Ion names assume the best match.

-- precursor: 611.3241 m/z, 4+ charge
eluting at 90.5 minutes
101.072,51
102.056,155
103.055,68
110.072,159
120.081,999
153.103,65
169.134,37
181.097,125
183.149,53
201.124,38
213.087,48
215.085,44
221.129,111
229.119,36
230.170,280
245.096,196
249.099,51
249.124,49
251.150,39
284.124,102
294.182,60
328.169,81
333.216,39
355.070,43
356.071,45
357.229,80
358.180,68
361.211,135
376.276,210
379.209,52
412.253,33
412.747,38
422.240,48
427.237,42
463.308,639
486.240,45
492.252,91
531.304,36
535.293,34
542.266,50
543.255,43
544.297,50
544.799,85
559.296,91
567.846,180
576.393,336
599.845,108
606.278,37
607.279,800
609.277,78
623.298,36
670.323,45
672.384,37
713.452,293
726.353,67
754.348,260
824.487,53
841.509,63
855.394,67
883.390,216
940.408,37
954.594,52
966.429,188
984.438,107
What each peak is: {"y(1)": 376.276, "y(2)": 463.308, "y(3)": 576.393, "y(4)": 713.452, "y(4)++": 357.229, "y(5)": 841.509, "y(6)": 954.594, "y(8)++": 599.845, "b(1)": 361.211, "b(2)": 492.252, "b(3)": 607.279, "b(4)": 754.348, "b(5)": 883.390, "b(6)": 984.438, "y(5)-NH3": 824.487, "y(5)-H2O++": 412.253, "y(5)-NH3++": 412.747, "y(8)-CH4SO++": 567.846, "b(6)-H2O": 966.429, "a(1)": 333.216, "a(4)": 726.353, "a(5)": 855.394, "int IS": 201.124, "int TF-CO": 221.129, "int PM[+15.9949]": 245.096, "int TF": 249.124, "int HI": 251.150, "int LPM[+15.9949]": 358.180, "int LQH": 379.209, "int PM[+15.9949]LQ": 486.240, "int PM[+15.9949]LQH": 623.298, "imm Q": 101.072, "imm E": 102.056, "imm H": 110.072, "imm F": 120.081, "cleaved tag": 230.170}
Candidate: [+229.1629]-MMDFETFLPM[+15.9949]LQHISK[+229.1629]
Conf.: high
Modifications: a TMT 6/10/11-plex tag on the N-terminus, oxidation on M10 and a TMT 6/10/11-plex tag on K16; Theoretical neutral mass: 2441.2563 Da; Mass error: +4.5 ppm; Matched intensity: 80%; Cleavages seen: 13 of 15; Stretches of unproven order: F7-L8, P9-M10

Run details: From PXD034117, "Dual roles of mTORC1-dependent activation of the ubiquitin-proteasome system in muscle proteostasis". Source species: Mus musculus. The sample: material: skeletal muscle. Cleavage enzyme: trypsin. Measured on Q Exactive HF.